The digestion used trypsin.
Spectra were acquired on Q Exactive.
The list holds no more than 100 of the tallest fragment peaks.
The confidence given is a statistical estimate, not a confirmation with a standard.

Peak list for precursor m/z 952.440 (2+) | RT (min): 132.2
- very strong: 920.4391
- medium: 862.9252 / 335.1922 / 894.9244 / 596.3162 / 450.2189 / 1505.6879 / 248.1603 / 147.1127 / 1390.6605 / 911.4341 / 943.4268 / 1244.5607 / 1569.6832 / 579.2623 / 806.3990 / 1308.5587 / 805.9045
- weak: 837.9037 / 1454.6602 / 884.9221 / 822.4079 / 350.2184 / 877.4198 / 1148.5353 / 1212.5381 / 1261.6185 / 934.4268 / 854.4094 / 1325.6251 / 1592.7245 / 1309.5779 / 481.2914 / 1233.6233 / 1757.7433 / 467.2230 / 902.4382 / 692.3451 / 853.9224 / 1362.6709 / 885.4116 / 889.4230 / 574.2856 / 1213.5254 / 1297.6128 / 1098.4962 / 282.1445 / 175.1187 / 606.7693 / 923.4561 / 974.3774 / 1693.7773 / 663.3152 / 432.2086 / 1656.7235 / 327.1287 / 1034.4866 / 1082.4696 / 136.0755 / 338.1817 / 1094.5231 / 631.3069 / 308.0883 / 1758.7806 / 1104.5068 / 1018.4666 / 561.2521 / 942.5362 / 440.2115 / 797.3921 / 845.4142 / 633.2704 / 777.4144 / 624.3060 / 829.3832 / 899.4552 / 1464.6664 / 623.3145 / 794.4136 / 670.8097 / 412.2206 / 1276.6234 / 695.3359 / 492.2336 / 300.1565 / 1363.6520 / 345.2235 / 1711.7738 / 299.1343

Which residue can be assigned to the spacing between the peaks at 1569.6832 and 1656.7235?
The peaks are 87.0403 apart, matching serine (S) with residue mass 87.0320.

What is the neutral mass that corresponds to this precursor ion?
Applying (m/z − 1.00728) × 2 yields 1902.865 Da.

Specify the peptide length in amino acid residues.
The peptide is 16 residues long.

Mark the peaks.
y1 +K 147.1127 | y2 +T 248.1603 | y3 +S 335.1922 | y4 +D 450.2189 | y5 +E 579.2623 | y6 +L 692.3451 | y7 +N 806.3990 | y9 +EM[+15.9949] 1082.4696 | y11 +PE 1308.5587 | y12 +R 1464.6664 | y14++ +PL 837.9037 | y15++ +N 894.9244 | b3 +DNP 327.1287 | b4 +L 440.2115 | b5 +R 596.3162 | b7 +PE 822.4079 | b9 +EM[+15.9949] 1098.4962 | b10 +N 1212.5381 | b10++ 606.7693 | b11 +L 1325.6251 | b11++ 663.3152 | b12 +E 1454.6602 | b13 +D 1569.6832 | b14 +S 1656.7235 | b15 +T 1757.7433 | y4-H2O 432.2086 | y5-H2O 561.2521 | y8-CH4SO 889.4230 | y9-CH4SO 1018.4666 | y11-CH4SO 1244.5607 | y14-CH4SO++ 805.9045 | y14-NH3++ 829.3832 | y15-CH4SO++ 862.9252 | b8-NH3 934.4268 | b8-H2O++ 467.2230 | b9-CH4SO 1034.4866 | b10-CH4SO 1148.5353 | b11-CH4SO 1261.6185 | b12-CH4SO 1390.6605 | b13-CH4SO 1505.6879 | b14-CH4SO 1592.7245 | b15-CH4SO 1693.7773 | a3 299.1343 | a4 412.2206 | a7 794.4136 | a11 1297.6128 | prec-CH4SO++ 920.4391 | prec-H2O++ 943.4268 | int. NPLR 481.2914

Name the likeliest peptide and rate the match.
DNPLRPEEM[+15.9949]NLEDSTK
Conf.: very strong

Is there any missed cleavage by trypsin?
The peptide contains none.

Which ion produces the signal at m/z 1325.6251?
The peak at m/z 1325.6251 belongs to b11, i.e. the first 11 residues (DNPLRPEEMNL), charge 1+.

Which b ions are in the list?
b3, b4, b5, b7, b9, b10, b11, b12, b13, b14 and b15.

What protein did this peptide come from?
Calcium-transporting ATPase (atp2a1, Q642Z0), residues 568 to 583.